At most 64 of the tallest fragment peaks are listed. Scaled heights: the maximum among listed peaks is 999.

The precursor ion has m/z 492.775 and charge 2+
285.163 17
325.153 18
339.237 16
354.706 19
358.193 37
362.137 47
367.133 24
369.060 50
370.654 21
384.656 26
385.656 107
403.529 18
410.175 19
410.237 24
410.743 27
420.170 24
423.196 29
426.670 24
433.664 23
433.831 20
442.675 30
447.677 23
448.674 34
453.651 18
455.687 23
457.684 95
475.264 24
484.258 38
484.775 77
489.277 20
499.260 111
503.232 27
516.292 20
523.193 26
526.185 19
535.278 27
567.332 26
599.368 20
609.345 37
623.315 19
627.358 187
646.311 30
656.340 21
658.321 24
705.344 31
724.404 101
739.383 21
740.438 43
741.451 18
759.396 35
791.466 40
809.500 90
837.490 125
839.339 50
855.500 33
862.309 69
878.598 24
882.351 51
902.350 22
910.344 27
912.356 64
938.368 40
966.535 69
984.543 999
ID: QRVDKPLE
Assignment confidence: 95%
PTMs: none; Molecular formula: C42H73N13O14; Theoretical neutral mass: 983.5400 Da; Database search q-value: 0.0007; From protein: 3-oxoacyl-[acyl-carrier-protein] synthase 1 (CCNA_03835, A0A0H3CCM3); Protein positions: 375-382; Taxon: Caulobacter vibrioides; Peptide ends: one end was not made by the enzyme; Order not fixed by the main ion series: Q1-R2, V3-D4
Matched peaks: y3 (358.193); b2 (285.163); b4 (499.260); b5 (627.358); b6 (724.404); b7 (837.490); b5-H2O (609.345); b7-H2O^2 (410.237); b7-NH3^2 (410.743); prec-NH3^2 (484.258); prec (984.543)

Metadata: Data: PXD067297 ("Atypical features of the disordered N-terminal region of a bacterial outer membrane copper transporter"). The sample is from Caulobacter vibrioides NA1000. Experimental condition: strain: NA1000; medium: PYE. enzyme=trypsin. Data acquired on timsTOF Pro.